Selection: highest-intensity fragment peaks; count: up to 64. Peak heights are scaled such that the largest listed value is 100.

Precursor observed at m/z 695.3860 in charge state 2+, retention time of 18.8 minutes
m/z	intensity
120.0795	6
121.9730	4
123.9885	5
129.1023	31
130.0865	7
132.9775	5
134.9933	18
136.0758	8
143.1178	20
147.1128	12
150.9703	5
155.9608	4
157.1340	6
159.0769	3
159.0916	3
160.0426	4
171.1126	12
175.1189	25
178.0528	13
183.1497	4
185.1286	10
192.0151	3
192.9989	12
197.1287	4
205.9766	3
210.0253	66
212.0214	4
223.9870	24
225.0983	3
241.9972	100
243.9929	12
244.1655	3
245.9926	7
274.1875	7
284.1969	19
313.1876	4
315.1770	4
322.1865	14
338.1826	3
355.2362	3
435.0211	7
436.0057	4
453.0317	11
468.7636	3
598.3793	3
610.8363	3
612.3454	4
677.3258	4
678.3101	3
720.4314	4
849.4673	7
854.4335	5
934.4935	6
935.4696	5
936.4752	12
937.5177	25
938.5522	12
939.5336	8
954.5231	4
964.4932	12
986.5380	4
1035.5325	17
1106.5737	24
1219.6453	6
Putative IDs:
- GILAADESSGTIKK - high, 99%
Modified residues: none | Formula: C59H104N16O22 | Calculated mass: 1388.7511 Da | Precursor mass error: +4.6 ppm | Intensity explained: 25% | Bonds covered: 7 of 13 | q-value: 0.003 | Precursor neutral mass: 1388.757 Da
Interpreted peaks:
120.0795	6	none
121.9730	4	none
123.9885	5	none
129.1023	31	y1-H2O
130.0865	7	y1-NH3
132.9775	5	none
134.9933	18	none
136.0758	8	none
143.1178	20	a2
147.1128	12	y1
150.9703	5	none
155.9608	4	none
157.1340	6	none
159.0769	3	none
159.0916	3	none
160.0426	4	none
171.1126	12	b2
175.1189	25	none
178.0528	13	none
183.1497	4	none
185.1286	10	none
192.0151	3	none
192.9989	12	none
197.1287	4	none
205.9766	3	none
210.0253	66	none
212.0214	4	none
223.9870	24	none
225.0983	3	none
241.9972	100	none
243.9929	12	none
244.1655	3	none
245.9926	7	none
274.1875	7	none
284.1969	19	b3
313.1876	4	none
315.1770	4	none
322.1865	14	none
338.1826	3	none
355.2362	3	b4
435.0211	7	none
436.0057	4	none
453.0317	11	none
468.7636	3	none
598.3793	3	none
610.8363	3	none
612.3454	4	none
677.3258	4	none
678.3101	3	none
720.4314	4	y7
849.4673	7	y8
854.4335	5	none
934.4935	6	none
935.4696	5	none
936.4752	12	none
937.5177	25	none
938.5522	12	none
939.5336	8	none
954.5231	4	none
964.4932	12	y9
986.5380	4	none
1035.5325	17	y10
1106.5737	24	y11
1219.6453	6	y12

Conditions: The enzyme used for digestion was trypsin. Mass spectrometer used: Q Exactive.